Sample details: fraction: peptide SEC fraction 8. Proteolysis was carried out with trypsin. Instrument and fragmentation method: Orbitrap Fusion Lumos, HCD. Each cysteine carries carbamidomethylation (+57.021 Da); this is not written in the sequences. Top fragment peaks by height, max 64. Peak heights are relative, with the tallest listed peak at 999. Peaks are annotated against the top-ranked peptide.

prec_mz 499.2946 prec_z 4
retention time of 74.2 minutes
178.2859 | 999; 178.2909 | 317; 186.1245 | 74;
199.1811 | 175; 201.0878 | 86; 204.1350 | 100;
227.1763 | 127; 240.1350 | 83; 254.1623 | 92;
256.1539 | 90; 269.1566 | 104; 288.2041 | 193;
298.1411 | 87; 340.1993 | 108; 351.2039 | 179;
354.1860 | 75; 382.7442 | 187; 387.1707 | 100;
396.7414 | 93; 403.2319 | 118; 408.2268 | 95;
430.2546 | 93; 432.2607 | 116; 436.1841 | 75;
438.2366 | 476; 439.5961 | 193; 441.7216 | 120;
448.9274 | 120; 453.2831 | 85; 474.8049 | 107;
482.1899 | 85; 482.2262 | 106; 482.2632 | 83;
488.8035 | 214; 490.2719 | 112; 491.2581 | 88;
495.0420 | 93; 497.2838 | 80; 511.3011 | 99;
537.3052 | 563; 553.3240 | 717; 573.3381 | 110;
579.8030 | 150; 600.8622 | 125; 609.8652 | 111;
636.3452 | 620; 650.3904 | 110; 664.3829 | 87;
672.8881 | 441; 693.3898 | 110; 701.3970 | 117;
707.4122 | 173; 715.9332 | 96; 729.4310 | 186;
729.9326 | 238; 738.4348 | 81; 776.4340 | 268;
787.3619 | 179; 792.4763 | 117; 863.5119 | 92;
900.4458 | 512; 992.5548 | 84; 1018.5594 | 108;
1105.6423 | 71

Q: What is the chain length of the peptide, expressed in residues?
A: Residue count: 19.

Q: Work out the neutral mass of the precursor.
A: 1993.149 Da = 4 × (m/z − 1.00728).

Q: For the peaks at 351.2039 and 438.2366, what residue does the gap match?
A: A gap of 87.0327 fits serine (S), residue mass 87.0320.

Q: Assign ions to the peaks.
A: 204.1350 = y2; 351.2039 = y3; 438.2366 = y4; 537.3052 = y5; 269.1566 = y5(2+); 650.3904 = y6; 707.4122 = y7; 776.4340 = y8; 1018.5594 = y10; 254.1623 = b2; 511.3011 = b4; 256.1539 = b4(2+); 340.1993 = b6(2+); 792.4763 = b7; 396.7414 = b7(2+); 453.2831 = b8(2+); 488.8035 = b9(2+); 1105.6423 = b10; 553.3240 = b10(2+); 609.8652 = b11(2+); 672.8881 = b13(2+); 448.9274 = b13(3+); 729.4310 = b14(2+); 186.1245 = y2-H2O; 600.8622 = b11-H2O(2+); 495.0420 = parent-NH3(4+); 199.1811 = int IL-CO; 201.0878 = int AE; 227.1763 = int IL; 240.1350 = int IS[-18.0106]G; 298.1411 = int EPA; 729.9326 = b14(2+)+i

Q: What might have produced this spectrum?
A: RPKEPAILAEIS[-18.0106]GIVSFGK
Match probability: 0.90

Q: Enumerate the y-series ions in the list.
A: y2, y3, y4, y5, y6, y7, y8 and y10.

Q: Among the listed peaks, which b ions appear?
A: b2, b4, b6, b7, b8, b9, b10, b11, b13 and b14.

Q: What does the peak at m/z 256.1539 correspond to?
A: m/z 256.1539 is assigned as b4(2+), that is, the first 4 residues (RPKE), charge 2+.